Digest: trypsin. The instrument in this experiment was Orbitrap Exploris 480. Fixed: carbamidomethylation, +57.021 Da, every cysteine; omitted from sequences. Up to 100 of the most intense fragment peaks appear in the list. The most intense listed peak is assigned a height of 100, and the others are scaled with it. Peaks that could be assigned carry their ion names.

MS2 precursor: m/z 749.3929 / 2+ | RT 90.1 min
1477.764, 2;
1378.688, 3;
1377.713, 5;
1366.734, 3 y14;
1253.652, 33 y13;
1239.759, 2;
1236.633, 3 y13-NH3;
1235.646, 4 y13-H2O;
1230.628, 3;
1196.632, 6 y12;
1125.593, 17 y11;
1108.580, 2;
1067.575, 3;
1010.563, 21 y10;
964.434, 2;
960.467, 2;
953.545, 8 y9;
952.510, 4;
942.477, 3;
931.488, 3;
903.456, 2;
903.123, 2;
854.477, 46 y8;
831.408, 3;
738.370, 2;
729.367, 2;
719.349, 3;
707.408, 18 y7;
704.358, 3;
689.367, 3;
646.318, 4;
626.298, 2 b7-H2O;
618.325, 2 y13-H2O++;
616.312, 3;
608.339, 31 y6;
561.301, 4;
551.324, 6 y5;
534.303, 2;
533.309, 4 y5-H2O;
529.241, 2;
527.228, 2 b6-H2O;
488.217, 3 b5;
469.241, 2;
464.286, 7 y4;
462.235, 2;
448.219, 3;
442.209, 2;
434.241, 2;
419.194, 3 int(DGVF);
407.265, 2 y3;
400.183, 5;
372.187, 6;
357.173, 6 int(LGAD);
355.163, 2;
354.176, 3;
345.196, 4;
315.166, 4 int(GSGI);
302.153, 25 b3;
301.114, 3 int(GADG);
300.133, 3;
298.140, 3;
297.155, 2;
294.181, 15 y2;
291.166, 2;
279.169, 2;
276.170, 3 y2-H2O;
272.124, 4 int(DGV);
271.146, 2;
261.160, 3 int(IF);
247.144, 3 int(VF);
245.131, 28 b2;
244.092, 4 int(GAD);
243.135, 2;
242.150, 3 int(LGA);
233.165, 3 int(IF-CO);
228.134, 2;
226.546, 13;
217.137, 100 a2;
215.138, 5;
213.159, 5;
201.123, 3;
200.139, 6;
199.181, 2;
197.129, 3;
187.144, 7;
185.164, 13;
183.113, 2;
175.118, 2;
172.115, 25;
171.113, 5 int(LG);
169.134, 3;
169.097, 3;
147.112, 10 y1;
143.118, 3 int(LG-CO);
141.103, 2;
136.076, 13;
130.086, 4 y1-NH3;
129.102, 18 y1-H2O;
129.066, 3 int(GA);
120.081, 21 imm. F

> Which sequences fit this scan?
MLGADGVFVGSGIFK
Posterior probability: 99%

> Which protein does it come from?
Pyridoxal 5'-phosphate synthase subunit PdxS (pdxS, H9UEX8), residues 225 to 239.